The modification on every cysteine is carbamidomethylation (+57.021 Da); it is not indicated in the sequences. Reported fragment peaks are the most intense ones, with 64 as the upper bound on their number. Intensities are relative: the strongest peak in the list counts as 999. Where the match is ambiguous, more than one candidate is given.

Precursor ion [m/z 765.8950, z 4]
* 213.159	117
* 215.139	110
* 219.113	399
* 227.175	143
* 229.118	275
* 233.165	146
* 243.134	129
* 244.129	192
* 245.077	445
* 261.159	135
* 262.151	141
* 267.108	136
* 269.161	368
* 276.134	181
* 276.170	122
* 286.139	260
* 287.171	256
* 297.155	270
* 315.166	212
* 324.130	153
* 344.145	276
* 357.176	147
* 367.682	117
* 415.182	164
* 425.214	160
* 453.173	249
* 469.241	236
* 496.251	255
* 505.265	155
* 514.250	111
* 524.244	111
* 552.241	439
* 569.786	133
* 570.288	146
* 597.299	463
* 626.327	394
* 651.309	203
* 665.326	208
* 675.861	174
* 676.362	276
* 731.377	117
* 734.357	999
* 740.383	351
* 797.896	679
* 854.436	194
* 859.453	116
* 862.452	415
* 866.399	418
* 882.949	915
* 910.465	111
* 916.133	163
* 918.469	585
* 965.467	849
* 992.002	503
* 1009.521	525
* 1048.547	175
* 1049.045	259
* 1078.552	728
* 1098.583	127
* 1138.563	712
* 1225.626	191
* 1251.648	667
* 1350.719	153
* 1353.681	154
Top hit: GGSIVGEHEVIFAGLDEVIEFKHTAYSR
Posterior probability: 99%
Modified residues: none
Theoretical neutral mass: 3059.5352 Da
Mass error: +5.1 ppm
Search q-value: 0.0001
Protein: 4-hydroxy-tetrahydrodipicolinate reductase (dapB, C7GAJ2)
Taxon: Roseburia intestinalis
Residues whose order the peaks leave open: G1-I4, V5-E9, S27-R28
Peaks accounted for:
* 213.159	117 = int(IV)
* 215.139	110 = int(IE-CO)
* 219.113	399 = int(FA)
* 227.175	143 = n/a
* 229.118	275 = int(EV)
* 233.165	146 = int(IF-CO)
* 243.134	129 = int(IE)
* 244.129	192 = n/a
* 245.077	445 = int(DE)
* 261.159	135 = int(IF)
* 262.151	141 = y2+
* 267.108	136 = int(EH)
* 269.161	368 = n/a
* 276.134	181 = int(FAG)
* 276.170	122 = int(FK)
* 286.139	260 = int(VGE)
* 287.171	256 = a4+
* 297.155	270 = b4-H2O+
* 315.166	212 = b4+
* 324.130	153 = int(GEH)
* 344.145	276 = int(DEV)
* 357.176	147 = int(AGLD)
* 367.682	117 = y6++
* 415.182	164 = int(GLDE)
* 425.214	160 = y3+
* 453.173	249 = int(GEHE)
* 469.241	236 = n/a
* 496.251	255 = y4+
* 505.265	155 = y8++
* 514.250	111 = n/a
* 524.244	111 = n/a
* 552.241	439 = n/a
* 569.786	133 = y9++
* 570.288	146 = y9++ isotope
* 597.299	463 = y5+
* 626.327	394 = y10++
* 651.309	203 = n/a
* 665.326	208 = n/a
* 675.861	174 = y11++
* 676.362	276 = y11++ isotope
* 731.377	117 = y12-H2O++
* 734.357	999 = y6+
* 740.383	351 = y12++
* 797.896	679 = y13++
* 854.436	194 = y14++
* 859.453	116 = n/a
* 862.452	415 = y7+
* 866.399	418 = b9+
* 882.949	915 = y15++
* 910.465	111 = n/a
* 916.133	163 = y24+++
* 918.469	585 = y16++
* 965.467	849 = b10+
* 992.002	503 = y17++
* 1009.521	525 = y8+
* 1048.547	175 = y18++
* 1049.045	259 = y18++ isotope
* 1078.552	728 = b11+
* 1098.583	127 = n/a
* 1138.563	712 = y9+
* 1225.626	191 = b12+
* 1251.648	667 = y10+
* 1350.719	153 = y11+
* 1353.681	154 = b14+

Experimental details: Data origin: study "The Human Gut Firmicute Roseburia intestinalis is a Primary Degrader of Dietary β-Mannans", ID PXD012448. In terms of species, the sample is from Roseburia intestinalis L1-82. The sample: strain: L1-82; genome: PRJNA30005; medium: YCFA with 0.5% glucose; time: mid-exponential phase. The digestion used trypsin. Mass spectrometer: Q Exactive. Fragmentation method: HCD.